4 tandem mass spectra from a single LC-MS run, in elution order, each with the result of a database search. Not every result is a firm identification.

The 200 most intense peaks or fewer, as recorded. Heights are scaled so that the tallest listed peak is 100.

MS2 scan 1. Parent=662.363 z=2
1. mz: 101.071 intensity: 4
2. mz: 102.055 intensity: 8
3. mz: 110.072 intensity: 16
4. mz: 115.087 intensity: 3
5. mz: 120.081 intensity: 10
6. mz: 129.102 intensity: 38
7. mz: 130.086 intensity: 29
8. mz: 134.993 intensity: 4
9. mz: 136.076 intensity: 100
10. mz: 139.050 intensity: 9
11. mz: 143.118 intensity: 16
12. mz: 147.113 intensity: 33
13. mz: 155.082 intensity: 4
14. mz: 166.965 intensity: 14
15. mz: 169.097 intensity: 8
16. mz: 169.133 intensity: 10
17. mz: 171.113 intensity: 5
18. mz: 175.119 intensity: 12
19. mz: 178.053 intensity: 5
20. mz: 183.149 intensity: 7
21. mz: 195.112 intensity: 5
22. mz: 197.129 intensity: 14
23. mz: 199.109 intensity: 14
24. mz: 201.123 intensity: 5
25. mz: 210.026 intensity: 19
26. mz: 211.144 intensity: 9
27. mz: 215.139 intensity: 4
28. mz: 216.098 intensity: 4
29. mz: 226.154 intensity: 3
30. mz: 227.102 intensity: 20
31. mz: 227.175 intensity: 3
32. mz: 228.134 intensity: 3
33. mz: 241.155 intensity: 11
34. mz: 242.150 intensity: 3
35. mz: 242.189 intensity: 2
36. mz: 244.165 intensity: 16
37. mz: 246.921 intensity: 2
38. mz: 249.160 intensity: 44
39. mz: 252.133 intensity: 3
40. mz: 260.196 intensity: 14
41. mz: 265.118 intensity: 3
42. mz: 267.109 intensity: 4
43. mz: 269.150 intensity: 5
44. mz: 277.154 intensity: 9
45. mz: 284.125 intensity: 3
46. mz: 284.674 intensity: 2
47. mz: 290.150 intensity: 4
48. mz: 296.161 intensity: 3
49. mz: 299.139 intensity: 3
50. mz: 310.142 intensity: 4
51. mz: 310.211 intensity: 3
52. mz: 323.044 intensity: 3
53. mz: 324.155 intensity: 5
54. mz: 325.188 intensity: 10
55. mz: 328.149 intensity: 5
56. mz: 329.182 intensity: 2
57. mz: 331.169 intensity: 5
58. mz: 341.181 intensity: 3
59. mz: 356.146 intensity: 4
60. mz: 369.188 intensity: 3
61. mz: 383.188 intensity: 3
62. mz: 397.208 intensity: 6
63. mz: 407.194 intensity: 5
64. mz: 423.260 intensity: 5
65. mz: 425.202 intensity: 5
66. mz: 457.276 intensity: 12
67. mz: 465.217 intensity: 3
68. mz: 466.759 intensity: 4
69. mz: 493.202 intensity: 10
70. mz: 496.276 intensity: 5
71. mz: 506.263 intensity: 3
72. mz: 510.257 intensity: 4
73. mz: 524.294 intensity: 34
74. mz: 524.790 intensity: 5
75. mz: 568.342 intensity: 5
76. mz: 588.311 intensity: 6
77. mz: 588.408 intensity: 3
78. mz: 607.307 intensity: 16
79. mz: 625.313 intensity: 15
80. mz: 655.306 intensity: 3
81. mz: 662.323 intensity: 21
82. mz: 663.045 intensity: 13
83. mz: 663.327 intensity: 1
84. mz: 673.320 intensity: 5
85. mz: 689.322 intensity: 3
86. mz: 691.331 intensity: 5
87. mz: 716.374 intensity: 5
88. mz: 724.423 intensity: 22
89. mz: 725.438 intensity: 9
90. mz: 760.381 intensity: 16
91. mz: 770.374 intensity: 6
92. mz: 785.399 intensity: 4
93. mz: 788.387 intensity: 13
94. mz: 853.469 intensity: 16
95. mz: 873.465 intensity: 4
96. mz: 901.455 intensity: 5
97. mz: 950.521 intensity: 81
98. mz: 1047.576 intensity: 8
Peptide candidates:
1. YLPPETVTYLK, 0.99
PTMs: none | Cleavage: one end was not made by the enzyme | Residues whose order the peaks leave open: Y1-L2, T6-T8
Fragment matches: 147.11 (y1), 260.20 (y2), 423.26 (y3), 724.42 (y6), 853.47 (y7), 950.52 (y8), 1047.58 (y9), 524.29 (y9++), 277.15 (b2), 901.46 (b8), 129.10 (y1-H2O), 130.09 (y1-NH3), 466.76 (y8-H2O++), 249.16 (a2), 183.15 (internal LP-CO), 195.11 (internal PP), 199.11 (internal PE-CO), 201.12 (internal TV), 211.14 (internal LP), 227.10 (internal PE), 265.12 (internal TY), 310.14 (internal PET-H2O), 324.16 (internal PPE), 328.15 (internal PET), 425.20 (internal PPET), 691.33 (internal PETVTY), 102.06 (immonium E), 136.08 (immonium Y), 524.79 (y9++ M+1)

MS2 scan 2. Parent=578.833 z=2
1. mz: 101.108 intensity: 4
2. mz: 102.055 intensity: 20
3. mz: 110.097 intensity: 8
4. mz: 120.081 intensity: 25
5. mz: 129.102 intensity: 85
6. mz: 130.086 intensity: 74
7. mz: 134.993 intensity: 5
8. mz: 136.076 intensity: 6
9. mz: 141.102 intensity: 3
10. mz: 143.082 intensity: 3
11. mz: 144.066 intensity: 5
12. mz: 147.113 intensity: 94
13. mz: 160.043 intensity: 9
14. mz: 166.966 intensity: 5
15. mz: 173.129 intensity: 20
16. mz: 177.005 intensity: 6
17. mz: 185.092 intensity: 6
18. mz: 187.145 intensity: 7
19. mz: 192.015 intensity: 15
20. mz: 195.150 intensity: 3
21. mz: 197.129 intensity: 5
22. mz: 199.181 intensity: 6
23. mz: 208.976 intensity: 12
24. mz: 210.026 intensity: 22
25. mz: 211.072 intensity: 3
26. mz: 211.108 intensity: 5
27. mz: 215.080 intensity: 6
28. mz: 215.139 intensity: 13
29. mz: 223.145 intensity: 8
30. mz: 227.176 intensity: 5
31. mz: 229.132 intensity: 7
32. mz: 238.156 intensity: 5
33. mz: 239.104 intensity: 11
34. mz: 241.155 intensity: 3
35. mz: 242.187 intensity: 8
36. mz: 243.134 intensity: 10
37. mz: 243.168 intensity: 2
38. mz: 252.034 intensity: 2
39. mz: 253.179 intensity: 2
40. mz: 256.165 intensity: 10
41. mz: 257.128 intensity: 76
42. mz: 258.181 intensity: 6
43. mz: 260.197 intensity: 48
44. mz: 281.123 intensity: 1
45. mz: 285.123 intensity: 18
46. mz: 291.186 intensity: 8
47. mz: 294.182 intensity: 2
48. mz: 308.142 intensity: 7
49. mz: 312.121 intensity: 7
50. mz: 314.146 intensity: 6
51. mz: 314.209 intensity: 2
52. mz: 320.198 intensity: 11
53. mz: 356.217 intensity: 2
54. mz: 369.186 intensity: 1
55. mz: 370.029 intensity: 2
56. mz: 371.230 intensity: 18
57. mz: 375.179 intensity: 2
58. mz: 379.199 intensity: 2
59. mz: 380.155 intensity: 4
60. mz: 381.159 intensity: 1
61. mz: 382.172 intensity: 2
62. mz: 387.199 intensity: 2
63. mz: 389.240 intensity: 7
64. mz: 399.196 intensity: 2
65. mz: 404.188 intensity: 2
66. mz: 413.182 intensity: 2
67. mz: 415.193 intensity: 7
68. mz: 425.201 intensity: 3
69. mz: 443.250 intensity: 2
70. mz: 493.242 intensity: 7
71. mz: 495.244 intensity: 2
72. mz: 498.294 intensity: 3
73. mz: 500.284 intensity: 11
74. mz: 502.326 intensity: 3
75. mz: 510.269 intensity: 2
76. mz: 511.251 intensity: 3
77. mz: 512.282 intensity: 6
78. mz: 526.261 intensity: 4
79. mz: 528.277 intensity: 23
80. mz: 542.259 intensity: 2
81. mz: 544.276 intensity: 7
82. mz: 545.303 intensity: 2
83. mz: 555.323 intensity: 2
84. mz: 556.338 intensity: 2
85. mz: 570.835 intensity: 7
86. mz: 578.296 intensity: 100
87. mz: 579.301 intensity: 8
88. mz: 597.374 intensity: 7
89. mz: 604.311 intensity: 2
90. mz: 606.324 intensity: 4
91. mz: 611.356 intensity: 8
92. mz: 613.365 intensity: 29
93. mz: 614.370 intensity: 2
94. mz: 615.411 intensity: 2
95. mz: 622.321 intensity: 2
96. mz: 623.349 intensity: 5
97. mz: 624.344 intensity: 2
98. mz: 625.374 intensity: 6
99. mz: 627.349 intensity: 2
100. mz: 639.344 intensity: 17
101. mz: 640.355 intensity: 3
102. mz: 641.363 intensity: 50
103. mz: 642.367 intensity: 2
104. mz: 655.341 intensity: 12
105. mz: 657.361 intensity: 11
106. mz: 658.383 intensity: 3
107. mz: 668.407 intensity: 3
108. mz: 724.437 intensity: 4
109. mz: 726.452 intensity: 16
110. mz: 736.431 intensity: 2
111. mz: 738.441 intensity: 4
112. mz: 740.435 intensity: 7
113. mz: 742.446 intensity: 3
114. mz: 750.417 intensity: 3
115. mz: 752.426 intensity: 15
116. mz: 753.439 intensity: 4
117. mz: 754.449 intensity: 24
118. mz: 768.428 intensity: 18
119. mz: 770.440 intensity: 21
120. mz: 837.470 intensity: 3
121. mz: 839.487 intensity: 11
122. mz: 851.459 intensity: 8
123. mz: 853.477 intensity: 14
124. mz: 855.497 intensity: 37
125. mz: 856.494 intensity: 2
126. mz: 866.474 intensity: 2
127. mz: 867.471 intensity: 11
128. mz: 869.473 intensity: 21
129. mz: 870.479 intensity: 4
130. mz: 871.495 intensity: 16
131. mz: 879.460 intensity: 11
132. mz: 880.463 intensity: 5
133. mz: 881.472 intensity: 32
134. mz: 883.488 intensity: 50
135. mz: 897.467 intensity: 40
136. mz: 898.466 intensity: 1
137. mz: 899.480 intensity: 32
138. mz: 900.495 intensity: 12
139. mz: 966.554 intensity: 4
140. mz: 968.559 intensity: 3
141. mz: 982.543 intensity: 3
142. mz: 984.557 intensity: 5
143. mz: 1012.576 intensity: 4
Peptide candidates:
1. [Formyl]-GEAQKLLELK, 0.35
Fragment matches: 147.11 (y1), 260.20 (y2), 389.24 (y3), 502.33 (y4), 615.41 (y5), 542.26 (b5), 655.34 (b6), 768.43 (b7), 897.47 (b8), 129.10 (y1-H2O), 130.09 (y1-NH3), 242.19 (y2-H2O), 243.17 (y2-NH3), 371.23 (y3-H2O), 750.42 (b7-H2O), 879.46 (b8-H2O), 627.35 (a6), 740.44 (a7), 869.47 (a8), 356.22 (internal LLE), 101.11 (immonium K), 102.06 (immonium E), 870.48 (a8 M+1), 880.46 (b8-H2O M+1), 898.47 (b8 M+1)

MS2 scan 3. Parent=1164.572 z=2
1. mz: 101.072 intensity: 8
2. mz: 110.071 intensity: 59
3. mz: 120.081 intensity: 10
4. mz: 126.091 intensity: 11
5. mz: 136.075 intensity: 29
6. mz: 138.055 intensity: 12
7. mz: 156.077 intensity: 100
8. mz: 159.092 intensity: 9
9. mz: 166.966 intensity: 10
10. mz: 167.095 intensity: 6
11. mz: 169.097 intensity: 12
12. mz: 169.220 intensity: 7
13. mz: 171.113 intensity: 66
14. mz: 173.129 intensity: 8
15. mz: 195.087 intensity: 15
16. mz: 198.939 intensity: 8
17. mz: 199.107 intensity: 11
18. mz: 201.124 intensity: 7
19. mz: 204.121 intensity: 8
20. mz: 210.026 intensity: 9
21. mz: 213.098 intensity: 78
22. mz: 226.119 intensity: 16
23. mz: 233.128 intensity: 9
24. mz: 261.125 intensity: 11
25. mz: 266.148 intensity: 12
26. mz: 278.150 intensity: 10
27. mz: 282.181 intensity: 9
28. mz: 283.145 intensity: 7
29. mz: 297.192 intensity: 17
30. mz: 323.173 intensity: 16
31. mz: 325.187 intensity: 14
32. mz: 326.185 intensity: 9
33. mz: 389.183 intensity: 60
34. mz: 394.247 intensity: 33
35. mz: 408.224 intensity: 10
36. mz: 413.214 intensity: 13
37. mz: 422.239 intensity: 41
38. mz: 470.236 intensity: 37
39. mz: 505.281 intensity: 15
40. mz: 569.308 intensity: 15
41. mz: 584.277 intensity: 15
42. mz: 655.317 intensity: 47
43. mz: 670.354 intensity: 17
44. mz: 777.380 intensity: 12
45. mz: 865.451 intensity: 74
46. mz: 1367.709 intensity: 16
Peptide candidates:
1. TPPAGVFYQGWSATPIANGSLGH, 0.90
PTMs: none | Cleavage: one end was not made by the enzyme | Residues whose order the peaks leave open: T1-P2, P3-F7, Y8-T14, P15-I16
Fragment matches: 156.08 (y1), 213.10 (y2), 326.19 (y3), 413.21 (y4), 470.24 (y5), 584.28 (y6), 655.32 (y7), 865.45 (y9), 199.11 (b2), 670.35 (b7), 195.09 (y2-H2O), 278.15 (b3-H2O), 505.28 (b6-H2O), 171.11 (a2), 169.10 (internal PA), 173.13 (internal SL-CO), 201.12 (internal SL), 226.12 (internal PAG), 266.15 (internal PPA), 282.18 (internal PIA), 323.17 (internal PPAG), 325.19 (internal PAGV), 422.24 (internal PPAGV), 569.31 (internal PPAGVF), 101.07 (immonium Q), 110.07 (immonium H), 120.08 (immonium F), 136.08 (immonium Y), 159.09 (immonium W)

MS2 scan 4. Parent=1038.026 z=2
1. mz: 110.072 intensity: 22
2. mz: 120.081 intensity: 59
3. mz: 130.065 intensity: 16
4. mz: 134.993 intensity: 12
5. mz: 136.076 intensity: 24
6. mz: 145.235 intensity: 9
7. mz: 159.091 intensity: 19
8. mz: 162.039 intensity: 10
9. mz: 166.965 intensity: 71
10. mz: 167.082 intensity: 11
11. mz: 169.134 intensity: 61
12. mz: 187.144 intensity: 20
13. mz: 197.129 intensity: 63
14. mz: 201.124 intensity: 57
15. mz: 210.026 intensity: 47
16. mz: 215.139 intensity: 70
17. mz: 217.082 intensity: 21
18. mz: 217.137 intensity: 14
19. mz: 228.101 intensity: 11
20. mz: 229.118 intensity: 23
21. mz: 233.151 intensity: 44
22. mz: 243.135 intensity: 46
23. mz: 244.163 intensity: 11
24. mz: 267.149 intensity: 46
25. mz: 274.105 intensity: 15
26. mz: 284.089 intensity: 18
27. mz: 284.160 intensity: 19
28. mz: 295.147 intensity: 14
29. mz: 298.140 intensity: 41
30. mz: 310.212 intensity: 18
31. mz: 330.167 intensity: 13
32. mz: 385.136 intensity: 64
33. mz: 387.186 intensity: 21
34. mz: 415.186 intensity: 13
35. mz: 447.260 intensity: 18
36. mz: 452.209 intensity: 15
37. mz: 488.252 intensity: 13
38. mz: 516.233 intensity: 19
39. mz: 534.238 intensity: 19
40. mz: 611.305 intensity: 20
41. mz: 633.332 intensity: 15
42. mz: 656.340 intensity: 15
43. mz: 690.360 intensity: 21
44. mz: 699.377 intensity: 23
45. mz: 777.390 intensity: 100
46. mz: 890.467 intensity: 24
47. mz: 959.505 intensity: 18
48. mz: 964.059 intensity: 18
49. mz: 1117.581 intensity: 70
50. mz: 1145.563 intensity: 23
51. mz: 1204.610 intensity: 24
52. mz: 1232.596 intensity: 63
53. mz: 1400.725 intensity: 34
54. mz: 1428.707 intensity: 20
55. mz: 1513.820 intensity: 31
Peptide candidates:
1. DLSLNRPYWSPVIEGDTL, 0.90
PTMs: none | Cleavage: one end was not made by the enzyme | Residues whose order the peaks leave open: D1-L2, S3-R6, P7-Y8, P11-V12, E14-D16, T17-L18
Fragment matches: 233.15 (y2), 534.24 (y5), 229.12 (b2), 699.38 (b6), 959.51 (b8), 1145.56 (b9), 1232.60 (b10), 1428.71 (b12), 215.14 (y2-H2O), 330.17 (y3-H2O), 387.19 (y4-H2O), 516.23 (y5-H2O), 298.14 (b3-H2O), 656.34 (b11-H2O++), 201.12 (a2), 1117.58 (a9), 1204.61 (a10), 1400.73 (a12), 274.11 (internal GDT), 284.16 (internal SPV), 310.21 (internal PVI), 611.31 (internal PVIEGD), 136.08 (immonium Y), 159.09 (immonium W)

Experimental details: Proteolytic enzyme: trypsin. The measurements were made on Q Exactive HF.